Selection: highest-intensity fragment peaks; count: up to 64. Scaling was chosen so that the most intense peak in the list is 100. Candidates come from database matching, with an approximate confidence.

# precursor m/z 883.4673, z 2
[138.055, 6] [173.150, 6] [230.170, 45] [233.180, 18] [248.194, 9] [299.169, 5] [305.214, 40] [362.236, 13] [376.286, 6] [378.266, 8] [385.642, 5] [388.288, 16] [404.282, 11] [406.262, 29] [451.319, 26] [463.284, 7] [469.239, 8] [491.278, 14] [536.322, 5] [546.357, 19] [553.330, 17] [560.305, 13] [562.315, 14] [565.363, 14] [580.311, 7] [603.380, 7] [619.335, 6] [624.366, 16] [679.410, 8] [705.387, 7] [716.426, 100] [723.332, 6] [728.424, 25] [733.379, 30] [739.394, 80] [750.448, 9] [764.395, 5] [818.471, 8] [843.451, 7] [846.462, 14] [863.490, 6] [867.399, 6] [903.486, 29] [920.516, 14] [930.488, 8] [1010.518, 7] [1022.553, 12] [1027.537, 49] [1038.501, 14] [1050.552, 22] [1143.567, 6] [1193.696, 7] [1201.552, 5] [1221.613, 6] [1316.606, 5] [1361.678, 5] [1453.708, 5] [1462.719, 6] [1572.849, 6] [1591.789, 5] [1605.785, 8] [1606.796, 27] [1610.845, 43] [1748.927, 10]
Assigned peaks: 451.319 [y1+ +K(tmtpro)], 565.363 [y2+ +N], 728.424 [y3+ +Y], 843.451 [y4+ +D], 930.488 [y5+ +S], 1027.537 [y6+ +P], 406.262 [b1+ +(tmtpro)-T], 553.330 [b2+ +F], 624.366 [b3+ +A], 739.394 [b4+ +D], 1038.501 [b7+ +PSD], 1010.518 [y6-NH3+], 378.266 [a1+], 305.214 [cleaved tag]
Potential peptides:
- (tmtpro)-TFADPSDYNK(tmtpro) [99%]
Mods: a TMTpro tag on the N-terminus and a TMTpro tag on K10
Formula: C67[13C]14H122N14[15N]4O25
Calculated monoisotopic mass: 1764.9180 Da
Intensity explained: 34%
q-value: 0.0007
Source protein: Aconitate hydratase, mitochondrial (Aco2, Q99KI0)
Position in protein: 708-717
Termini: one end was not made by the enzyme

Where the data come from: Source organism: Mus musculus. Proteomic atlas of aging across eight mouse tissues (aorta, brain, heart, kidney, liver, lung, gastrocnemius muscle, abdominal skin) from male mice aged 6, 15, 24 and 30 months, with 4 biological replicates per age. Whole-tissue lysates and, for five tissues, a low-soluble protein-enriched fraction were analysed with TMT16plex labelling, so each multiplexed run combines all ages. Conditions of this sample: strain: C57BL/6J; genotype: wild type; mixed in run: ages 6, 15, 24 and 30 months. enzyme=trypsin. Run on Orbitrap Fusion Lumos.